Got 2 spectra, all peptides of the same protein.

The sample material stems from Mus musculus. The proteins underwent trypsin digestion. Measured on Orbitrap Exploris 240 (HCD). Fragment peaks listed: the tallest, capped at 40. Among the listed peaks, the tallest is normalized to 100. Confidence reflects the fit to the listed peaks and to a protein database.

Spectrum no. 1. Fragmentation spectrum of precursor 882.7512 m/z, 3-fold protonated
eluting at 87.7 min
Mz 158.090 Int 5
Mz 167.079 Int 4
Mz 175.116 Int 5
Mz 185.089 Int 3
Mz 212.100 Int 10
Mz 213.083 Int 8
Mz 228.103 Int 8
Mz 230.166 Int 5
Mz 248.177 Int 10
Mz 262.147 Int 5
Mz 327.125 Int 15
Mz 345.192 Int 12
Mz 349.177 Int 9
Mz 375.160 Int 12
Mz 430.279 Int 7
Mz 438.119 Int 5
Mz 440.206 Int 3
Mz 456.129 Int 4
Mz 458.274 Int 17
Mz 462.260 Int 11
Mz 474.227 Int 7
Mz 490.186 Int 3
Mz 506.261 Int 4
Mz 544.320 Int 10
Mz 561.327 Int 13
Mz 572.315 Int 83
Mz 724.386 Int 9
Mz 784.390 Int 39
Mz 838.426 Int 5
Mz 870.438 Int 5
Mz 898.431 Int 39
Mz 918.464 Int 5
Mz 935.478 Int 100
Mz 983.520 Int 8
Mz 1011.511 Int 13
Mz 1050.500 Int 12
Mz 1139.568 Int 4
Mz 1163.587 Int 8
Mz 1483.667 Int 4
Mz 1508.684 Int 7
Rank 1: (+229.16)-DLNPDNLQGGDDLDPNYVLSSR (confident)
Interpreted peaks:
  158.090 y1-NH3
  175.116 y1
  185.089 int. PD-CO
  212.100 int. NP
  213.083 int. PD
  230.166 tag ion
  262.147 y2
  327.125 int. NPD
  345.192 b1
  349.177 y3
  375.160 int. PNY
  430.279 a2
  440.206 int. LNPD
  458.274 b2
  462.260 y4
  474.227 int. PNYV
  490.186 int. DPNY
  544.320 a3
  561.327 y5
  572.315 b3
  724.386 y6
  784.390 b5
  838.426 y7
  870.438 a6
  898.431 b6
  935.478 y8
  983.520 a7
  1011.511 b7
  1050.500 y9
  1139.568 b8
  1163.587 y10
  1483.667 b12

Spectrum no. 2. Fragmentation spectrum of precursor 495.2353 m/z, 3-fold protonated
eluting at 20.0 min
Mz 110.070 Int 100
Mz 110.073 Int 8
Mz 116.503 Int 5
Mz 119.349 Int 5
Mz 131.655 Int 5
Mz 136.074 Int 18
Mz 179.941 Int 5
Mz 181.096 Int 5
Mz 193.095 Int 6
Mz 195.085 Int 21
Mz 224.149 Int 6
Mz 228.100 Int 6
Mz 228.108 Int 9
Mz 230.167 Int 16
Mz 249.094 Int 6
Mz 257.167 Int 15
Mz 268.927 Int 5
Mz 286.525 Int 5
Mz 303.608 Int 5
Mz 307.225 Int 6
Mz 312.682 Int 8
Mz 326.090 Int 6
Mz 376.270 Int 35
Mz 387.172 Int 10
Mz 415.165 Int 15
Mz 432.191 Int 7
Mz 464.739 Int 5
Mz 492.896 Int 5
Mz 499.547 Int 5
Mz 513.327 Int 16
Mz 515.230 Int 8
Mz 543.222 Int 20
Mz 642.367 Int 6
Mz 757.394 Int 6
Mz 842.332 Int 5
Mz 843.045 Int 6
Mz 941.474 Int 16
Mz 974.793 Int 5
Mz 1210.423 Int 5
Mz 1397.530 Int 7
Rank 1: HGGYQPSDEHK(+229.16) (confident)
Interpreted peaks:
  110.070 H immonium
  136.074 Y immonium
  195.085 b2
  230.167 tag ion
  257.167 y2++
  312.682 y3-H2O++
  376.270 y1
  387.172 a4
  415.165 b4
  513.327 y2
  515.230 a5
  543.222 b5
  642.367 y3
  757.394 y4
  842.332 b8
  941.474 y6

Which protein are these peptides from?
Creatine kinase B-type (Ckb, Q04447).

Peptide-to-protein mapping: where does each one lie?
HGGYQPSDEHK (97-107), DLNPDNLQGGDDLDPNYVLSSR (109-130).

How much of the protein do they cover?
Of 381 residues, they cover 33 (9%).